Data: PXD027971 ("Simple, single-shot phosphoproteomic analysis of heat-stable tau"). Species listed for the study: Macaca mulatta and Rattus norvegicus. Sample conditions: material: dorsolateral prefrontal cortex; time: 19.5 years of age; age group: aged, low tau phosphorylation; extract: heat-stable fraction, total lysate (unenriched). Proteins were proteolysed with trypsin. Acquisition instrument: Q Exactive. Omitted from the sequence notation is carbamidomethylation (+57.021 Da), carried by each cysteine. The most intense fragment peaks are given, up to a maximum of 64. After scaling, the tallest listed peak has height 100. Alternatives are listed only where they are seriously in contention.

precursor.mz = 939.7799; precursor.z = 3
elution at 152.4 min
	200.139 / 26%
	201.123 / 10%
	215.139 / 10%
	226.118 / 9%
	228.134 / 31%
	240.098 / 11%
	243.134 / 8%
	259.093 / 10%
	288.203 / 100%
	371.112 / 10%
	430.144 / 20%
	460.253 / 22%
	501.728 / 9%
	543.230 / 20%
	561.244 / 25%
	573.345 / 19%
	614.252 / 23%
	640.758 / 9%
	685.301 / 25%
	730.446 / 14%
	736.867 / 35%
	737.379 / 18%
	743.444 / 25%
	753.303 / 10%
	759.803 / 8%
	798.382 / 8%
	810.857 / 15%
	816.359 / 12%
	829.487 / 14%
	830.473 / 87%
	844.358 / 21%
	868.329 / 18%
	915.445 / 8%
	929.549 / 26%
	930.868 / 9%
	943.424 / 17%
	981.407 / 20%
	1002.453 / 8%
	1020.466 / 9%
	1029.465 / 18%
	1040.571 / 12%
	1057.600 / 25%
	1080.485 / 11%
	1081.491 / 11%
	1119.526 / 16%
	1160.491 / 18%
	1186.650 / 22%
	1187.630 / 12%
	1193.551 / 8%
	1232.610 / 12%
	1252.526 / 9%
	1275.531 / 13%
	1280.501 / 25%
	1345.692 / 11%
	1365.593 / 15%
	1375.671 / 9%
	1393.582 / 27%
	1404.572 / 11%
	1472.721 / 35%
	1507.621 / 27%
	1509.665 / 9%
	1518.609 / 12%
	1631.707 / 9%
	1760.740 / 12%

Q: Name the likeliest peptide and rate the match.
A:
1. VTNDARENEMDENLEQVSGIIGN[Deamidated]LR [very strong, 99%]

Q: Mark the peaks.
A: 288.203 = y2, 460.253 = y4, 573.345 = y5, 743.444 = y7, 830.473 = y8, 929.549 = y9, 1057.600 = y10, 1186.650 = y11, 201.123 = b2, 1029.465 = b9, 1160.491 = b10, 1275.531 = b11, 1404.572 = b12, 1518.609 = b13, 759.803 = b13^2+, 1631.707 = b14, 816.359 = b14^2+, 1760.740 = b15, 1040.571 = y10-NH3

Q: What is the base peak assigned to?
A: Peak at m/z 288.203, assigned y2: the last 2 residues (LR), charge 1+.

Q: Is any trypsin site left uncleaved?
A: Yes, 1; the enzyme did not cut after R6.

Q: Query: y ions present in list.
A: y2, y4, y5, y7, y8, y9, y10 and y11.

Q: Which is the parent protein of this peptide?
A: Synaptosomal-associated protein 25 (SNAP25, P60877, Macaca mulatta), residues 137 to 161; the same sequence is also encoded elsewhere (other genes: 1).